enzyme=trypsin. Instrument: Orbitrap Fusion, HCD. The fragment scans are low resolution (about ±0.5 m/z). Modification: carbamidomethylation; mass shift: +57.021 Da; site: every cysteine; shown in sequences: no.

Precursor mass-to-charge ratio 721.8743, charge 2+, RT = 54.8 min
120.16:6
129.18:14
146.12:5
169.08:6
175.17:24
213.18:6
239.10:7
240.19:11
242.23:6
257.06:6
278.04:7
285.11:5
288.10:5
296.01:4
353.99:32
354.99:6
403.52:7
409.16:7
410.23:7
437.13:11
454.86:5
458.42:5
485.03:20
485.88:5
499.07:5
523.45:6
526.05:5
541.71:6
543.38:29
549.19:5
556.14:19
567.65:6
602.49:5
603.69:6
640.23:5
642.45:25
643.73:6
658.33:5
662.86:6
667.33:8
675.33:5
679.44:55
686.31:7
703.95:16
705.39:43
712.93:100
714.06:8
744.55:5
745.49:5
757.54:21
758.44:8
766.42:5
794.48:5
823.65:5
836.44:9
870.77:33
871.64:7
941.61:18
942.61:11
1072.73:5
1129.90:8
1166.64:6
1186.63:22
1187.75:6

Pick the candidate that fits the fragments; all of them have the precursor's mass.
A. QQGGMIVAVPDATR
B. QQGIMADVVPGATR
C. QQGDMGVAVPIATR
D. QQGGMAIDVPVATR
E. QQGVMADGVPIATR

Answer: D, QQGGMAIDVPVATR. b and y ions matched: 8 for A, 7 for B, 5 for C, 12 for D and 5 for E.

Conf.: 99%
Peaks accounted for:
712.93,precursor-H2O++
870.77,y8
543.38,y5
642.45,y6
175.17,y1
1186.63,y12
757.54,y7
556.14,b6-NH3
941.61,y9
240.19,b2-NH3
942.61,y9 13C
758.44,y7 13C
686.31,b7
239.10,b2-H2O
871.64,y8 13C
257.06,b2
1187.75,y12 13C
1072.73,y10